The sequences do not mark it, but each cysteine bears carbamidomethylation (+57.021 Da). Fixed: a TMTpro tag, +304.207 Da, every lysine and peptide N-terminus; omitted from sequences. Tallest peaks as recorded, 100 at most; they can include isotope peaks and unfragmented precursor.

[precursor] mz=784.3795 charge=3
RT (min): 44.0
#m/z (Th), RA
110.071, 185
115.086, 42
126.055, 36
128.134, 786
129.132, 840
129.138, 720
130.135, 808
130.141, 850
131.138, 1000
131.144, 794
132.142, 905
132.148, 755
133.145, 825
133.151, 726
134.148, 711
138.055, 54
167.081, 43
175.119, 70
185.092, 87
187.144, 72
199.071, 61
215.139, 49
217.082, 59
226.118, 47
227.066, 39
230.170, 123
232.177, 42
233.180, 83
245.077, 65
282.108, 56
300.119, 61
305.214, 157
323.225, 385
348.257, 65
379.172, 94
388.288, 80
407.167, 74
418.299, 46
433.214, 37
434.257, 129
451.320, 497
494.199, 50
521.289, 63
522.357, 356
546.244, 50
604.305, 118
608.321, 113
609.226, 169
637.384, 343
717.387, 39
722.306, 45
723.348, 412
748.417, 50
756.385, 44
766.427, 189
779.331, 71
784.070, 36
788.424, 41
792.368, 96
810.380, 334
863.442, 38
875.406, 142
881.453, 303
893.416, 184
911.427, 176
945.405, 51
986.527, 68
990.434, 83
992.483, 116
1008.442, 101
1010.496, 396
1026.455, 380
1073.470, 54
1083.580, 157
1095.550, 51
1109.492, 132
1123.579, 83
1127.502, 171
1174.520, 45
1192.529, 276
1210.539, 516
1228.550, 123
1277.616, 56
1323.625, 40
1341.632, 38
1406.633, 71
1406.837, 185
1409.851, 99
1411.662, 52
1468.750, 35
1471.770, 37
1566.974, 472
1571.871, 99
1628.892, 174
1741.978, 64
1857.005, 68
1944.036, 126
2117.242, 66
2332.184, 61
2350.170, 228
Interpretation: ESSDSTN[+0.9840]TTIEDEDAK (firm, 99%)
Mods: deamidation on N7
Molecular formula: C83[13C]14H157N19[15N]4O43
Theoretical neutral mass: 2350.1157 Da
Mass error: +0.4 ppm
Bond coverage: 15 of 15
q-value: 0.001
Taxon: Rattus norvegicus
Neutral mass: 2350.117 Da
Assigned peaks: 128.13: reporter ion, 129.13: reporter ion, 129.14: reporter ion, 130.14: reporter ion, 130.14: reporter ion, 131.14: reporter ion, 131.14: reporter ion, 132.14: reporter ion, 132.15: reporter ion, 133.15: reporter ion, 133.15: reporter ion, 134.15: reporter ion, 187.14: internal TI-CO, 199.07: internal TN[+0.9840]-H2O, 215.14: internal TI, 217.08: internal TN[+0.9840], 227.07: internal ED-H2O, 245.08: internal ED, 305.21: cleaved tag, 434.26: b(1), 451.32: y(1), 521.29: b(2), 522.36: y(2), 604.31: y(8)-NH3++, 608.32: b(3), 637.38: y(3), 723.35: b(4), 748.42: y(4)-H2O, 766.43: y(4), 792.37: b(5)-H2O, 810.38: b(5), 863.44: y(5)-H2O, 881.45: y(5), 893.42: b(6)-H2O, 911.43: b(6), 992.48: y(6)-H2O, 1008.44: b(7)-H2O, 1010.50: y(6), 1026.46: b(7), 1109.49: b(8)-H2O, 1123.58: y(7), 1127.50: b(8), 1210.54: b(9)-H2O, 1228.55: b(9), 1323.63: b(10)-H2O, 1341.63: b(10)

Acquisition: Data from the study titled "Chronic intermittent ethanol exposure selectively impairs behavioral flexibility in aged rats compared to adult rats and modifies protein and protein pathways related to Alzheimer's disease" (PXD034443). The sample originates from Rattus norvegicus. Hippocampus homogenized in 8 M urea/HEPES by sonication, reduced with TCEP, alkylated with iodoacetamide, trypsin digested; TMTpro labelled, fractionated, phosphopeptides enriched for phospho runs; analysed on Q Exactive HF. Cleavage enzyme: trypsin. Data acquired on Q Exactive HF.